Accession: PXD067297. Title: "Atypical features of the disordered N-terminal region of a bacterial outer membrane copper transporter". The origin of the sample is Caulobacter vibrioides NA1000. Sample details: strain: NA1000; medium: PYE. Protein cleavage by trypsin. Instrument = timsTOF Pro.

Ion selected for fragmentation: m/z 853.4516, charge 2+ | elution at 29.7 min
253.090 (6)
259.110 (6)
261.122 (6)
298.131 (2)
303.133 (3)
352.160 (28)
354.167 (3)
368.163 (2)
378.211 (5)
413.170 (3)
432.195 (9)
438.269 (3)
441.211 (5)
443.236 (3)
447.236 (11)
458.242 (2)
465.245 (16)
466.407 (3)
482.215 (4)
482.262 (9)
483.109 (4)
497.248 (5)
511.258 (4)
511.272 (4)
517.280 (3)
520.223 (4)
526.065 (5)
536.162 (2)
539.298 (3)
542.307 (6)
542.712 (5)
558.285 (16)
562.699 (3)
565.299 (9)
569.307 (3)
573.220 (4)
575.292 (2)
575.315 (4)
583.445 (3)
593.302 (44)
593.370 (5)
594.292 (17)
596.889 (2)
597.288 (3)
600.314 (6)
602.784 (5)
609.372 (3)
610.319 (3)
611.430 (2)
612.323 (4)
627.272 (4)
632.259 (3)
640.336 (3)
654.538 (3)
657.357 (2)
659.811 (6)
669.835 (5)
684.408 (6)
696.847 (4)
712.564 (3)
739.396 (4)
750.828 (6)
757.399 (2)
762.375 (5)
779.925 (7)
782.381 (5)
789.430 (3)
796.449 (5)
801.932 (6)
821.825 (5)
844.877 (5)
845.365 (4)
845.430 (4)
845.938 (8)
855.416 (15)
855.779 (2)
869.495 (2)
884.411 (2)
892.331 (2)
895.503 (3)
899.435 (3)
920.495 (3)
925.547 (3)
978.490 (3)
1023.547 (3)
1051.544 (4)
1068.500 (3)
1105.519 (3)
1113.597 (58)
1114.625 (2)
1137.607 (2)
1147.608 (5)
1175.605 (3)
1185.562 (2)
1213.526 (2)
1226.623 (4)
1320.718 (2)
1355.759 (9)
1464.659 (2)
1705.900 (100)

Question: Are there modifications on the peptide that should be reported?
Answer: Modifications to report: none.

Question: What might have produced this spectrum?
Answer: DHVLQPPYVVKPNAE
Probability correct: 0.99

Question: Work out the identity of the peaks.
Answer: 1113.60 -> y10, 593.30 -> b5, 352.16 -> b3, 465.25 -> b4, 558.29 -> y5, 447.24 -> b4-H2O, 1355.76 -> b12-H2O, 779.93 -> b14^2+, 253.09 -> b2, 684.41 -> PPYVVK internal, 612.32 -> y11-H2O^2+, 739.40 -> y7-NH3, 413.17 -> y4-NH3, 640.34 -> y6-NH3, 438.27 -> VLQP internal, 575.29 -> b5-H2O, 657.36 -> y6

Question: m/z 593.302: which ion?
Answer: m/z 593.302 is due to b5, that is, the first 5 residues (DHVLQ), charge 1+.

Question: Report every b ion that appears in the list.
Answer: b2, b3, b4, b5 and b14.

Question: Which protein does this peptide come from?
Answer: D-alanine--D-alanine ligase (ddl, Q9A5A9), residues 136 to 150.

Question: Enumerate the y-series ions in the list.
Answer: y5, y6 and y10.